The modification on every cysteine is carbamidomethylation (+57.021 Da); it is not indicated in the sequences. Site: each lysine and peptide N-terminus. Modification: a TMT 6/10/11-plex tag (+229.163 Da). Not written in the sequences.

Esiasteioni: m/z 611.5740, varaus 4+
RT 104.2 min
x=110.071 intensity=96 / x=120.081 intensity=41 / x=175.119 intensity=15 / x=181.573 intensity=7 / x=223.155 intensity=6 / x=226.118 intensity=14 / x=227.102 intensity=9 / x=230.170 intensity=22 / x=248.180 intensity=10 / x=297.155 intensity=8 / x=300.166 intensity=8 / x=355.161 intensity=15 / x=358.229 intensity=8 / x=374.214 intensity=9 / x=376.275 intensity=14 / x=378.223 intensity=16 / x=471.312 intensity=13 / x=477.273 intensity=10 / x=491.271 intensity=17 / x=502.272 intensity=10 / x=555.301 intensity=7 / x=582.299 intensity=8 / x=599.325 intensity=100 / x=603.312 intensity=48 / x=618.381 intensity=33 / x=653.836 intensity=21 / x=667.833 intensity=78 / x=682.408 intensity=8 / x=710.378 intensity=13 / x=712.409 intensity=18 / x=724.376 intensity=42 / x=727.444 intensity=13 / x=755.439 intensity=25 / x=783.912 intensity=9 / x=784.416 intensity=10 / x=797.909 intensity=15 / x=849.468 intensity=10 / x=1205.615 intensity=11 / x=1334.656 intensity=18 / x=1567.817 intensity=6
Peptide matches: {"ALREPYMDEIFHLPQAQR": 0.99}
Elemental formula: C107[13C]4H172N29[15N]O30S
Monoisotopic mass: 2442.2681 Da
Precursor mass error: -0.5 ppm
Bonds covered: 9 of 17
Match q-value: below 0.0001
Observed mass: 2442.267 Da
Assignments: 110.07 immonium H, 120.08 immonium F, 175.12 y1+, 226.12 int PQ, 227.10 int EP, 230.17 cleaved tag, 297.16 int PQA, 300.17 y5++, 374.21 y3+, 502.27 y4+, 599.33 y5+, 603.31 b8++, 667.83 b9++, 682.41 b4-NH3+, 712.41 y6+, 724.38 b10++, 797.91 b11++, 849.47 y7+, 1205.62 b8+, 1334.66 b9+

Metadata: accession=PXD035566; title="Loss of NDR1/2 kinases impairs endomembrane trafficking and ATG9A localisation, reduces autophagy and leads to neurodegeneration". The sample comes from Mus musculus. Recorded for this sample: strain: C57BL/6J background; material: hippocampus; time: postnatal day 20; extract: total proteome (phospho-enrichment flow-through), high-pH reversed-phase fraction; tmt mix: 5 control and 5 Ndr1/2 double knockout hippocampi; fraction: high-pH fraction 4. The proteins had been digested by trypsin. Run on Orbitrap Eclipse, fragmented with HCD.